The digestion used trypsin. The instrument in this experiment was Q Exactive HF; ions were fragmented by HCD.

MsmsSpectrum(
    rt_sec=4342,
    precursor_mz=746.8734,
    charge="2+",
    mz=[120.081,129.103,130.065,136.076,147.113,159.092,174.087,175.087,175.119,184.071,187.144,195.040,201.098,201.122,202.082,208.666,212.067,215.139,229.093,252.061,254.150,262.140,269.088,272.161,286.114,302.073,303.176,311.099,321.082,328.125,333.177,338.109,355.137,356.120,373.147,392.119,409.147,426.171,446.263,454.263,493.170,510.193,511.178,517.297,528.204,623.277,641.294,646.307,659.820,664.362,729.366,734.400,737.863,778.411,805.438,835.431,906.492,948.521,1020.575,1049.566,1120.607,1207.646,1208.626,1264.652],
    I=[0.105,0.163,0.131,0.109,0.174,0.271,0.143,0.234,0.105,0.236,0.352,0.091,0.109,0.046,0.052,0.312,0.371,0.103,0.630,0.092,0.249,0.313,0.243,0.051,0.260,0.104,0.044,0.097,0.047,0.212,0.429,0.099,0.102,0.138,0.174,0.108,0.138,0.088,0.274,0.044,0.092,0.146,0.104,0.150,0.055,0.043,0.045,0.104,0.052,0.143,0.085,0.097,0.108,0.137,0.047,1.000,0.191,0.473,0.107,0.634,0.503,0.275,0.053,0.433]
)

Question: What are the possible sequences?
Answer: NNGSATLGNFALADK
Conf.: very high, 99%

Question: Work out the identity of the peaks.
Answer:
147.113	y1
262.140	y2
333.177	y3
446.263	y4
517.297	y5
664.362	y6
778.411	y7
835.431	y8
948.521	y9
1049.566	y10
1120.607	y11
1207.646	y12
1264.652	y13
229.093	b2
286.114	b3
373.147	b4
129.103	y1-H2O
212.067	b2-NH3
269.088	b3-NH3
355.137	b4-H2O
356.120	b4-NH3
426.171	b5-H2O
528.204	b6-NH3
641.294	b7-NH3
201.098	a2
737.863	prec-H2O^2+
187.144	int(TL-CO)
215.139	int(TL)
254.150	int(TLG-H2O)
272.161	int(TLG)
120.081	imm. F